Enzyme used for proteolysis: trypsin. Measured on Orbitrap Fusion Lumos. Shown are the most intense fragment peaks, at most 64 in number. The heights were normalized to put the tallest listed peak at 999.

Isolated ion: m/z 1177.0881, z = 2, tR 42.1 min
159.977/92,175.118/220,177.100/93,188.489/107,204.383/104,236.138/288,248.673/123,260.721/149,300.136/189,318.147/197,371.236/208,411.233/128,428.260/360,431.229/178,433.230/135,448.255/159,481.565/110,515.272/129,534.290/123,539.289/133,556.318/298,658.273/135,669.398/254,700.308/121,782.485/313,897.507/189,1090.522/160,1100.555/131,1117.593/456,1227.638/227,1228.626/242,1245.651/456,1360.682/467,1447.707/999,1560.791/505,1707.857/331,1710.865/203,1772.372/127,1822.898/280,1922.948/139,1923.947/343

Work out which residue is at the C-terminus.
R (arginine).

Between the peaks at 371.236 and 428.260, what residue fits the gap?
The two peaks differ by 57.024; this matches glycine (G), residue mass 57.021.

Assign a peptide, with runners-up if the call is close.
(+42.01)-M(+15.99)KLTNFLSDQGYDIIQGPVR, good

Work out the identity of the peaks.
175.118: y1
371.236: y3
428.260: y4
556.318: y5
669.398: y6
782.485: y7
897.507: y8
1117.593: y10
1245.651: y11
1360.682: y12
1447.707: y13
1560.791: y14
1707.857: y15
1922.948: y17
318.147: b2
431.229: b3
411.233: y4-NH3
539.289: y5-NH3
1100.555: y10-NH3
1227.638: y11-H2O
1228.626: y11-NH3
300.136: b2-H2O
1090.522: b9-H2O

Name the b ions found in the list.
b2 and b3.